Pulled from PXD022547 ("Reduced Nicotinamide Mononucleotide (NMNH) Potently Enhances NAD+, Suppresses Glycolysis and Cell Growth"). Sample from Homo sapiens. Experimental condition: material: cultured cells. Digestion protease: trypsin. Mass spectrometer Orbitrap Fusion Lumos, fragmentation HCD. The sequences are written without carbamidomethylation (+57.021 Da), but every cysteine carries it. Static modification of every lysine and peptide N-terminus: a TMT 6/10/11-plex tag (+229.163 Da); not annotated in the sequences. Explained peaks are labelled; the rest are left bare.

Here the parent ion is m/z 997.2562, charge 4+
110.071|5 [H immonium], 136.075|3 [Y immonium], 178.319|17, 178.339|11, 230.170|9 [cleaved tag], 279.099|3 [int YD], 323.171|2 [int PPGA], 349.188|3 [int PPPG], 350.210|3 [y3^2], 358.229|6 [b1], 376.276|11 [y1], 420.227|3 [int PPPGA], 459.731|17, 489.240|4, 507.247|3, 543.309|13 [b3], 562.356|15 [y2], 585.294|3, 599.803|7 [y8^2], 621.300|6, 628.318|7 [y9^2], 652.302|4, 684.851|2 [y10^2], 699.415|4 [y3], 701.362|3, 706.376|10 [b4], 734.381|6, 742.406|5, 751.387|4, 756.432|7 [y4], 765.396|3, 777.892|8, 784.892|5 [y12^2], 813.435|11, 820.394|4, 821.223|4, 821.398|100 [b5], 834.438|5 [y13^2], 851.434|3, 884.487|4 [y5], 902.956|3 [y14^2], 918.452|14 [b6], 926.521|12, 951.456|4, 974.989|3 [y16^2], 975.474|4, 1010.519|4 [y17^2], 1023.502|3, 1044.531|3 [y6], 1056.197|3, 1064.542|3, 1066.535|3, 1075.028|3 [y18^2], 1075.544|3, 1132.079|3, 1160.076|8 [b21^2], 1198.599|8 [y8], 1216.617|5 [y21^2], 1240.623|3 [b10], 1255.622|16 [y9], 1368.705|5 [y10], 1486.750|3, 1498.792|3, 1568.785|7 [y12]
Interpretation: QGQYDPPPGASNILGLEASGHVAELGPGCQGHWK (confident)
Mods: only the fixed ones
Elemental formula: C170[13C]8H271N47[15N]2O53S
Theoretical neutral mass: 3984.9947 Da
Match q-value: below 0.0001
Source protein: Quinone oxidoreductase PIG3 (TP53I3, Q53FA7)
Position in protein: 48-81
Organism: Homo sapiens
Order not fixed by the main ion series: G2-Q3, P7-A10, S11-I13, L14-L16, S19-G20, A23-E24, P27-G28